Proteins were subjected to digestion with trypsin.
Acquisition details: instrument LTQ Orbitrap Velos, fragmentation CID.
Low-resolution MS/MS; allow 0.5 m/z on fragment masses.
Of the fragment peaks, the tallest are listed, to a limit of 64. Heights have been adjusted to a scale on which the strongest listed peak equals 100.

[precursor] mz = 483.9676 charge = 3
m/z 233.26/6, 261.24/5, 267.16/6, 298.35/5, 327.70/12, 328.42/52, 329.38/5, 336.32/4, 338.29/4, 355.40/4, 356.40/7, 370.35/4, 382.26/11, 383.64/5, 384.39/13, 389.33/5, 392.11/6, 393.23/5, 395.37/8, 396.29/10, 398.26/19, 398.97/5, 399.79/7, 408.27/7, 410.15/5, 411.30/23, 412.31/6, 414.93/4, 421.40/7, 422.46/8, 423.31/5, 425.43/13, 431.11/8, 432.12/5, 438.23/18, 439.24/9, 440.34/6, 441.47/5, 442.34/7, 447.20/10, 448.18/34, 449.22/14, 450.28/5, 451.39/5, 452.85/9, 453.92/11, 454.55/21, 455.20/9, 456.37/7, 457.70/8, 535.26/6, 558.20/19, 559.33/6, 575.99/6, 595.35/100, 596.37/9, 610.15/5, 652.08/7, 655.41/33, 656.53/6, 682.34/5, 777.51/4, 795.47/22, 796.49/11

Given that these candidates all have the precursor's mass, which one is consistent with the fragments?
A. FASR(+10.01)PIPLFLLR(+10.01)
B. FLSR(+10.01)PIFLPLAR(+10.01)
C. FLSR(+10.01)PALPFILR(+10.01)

Result: C, FLSR(+10.01)PALPFILR(+10.01).

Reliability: 99%
Fragment assignments: 595.35 (y10^2) | 328.42 (y5^2) | 655.41 (y5) | 411.30 (y3) | 795.47 (b7) | 558.20 (y4) | 398.26 (b7^2) | 796.49 (b7 iso1) | 447.20 (b8^2) | 652.08 (y11^2) | 412.31 (y3 iso1) | 656.53 (y5 iso1) | 233.26 (a2) | 559.33 (y4 iso1) | 261.24 (b2) | 298.35 (y2) | 682.34 (b6)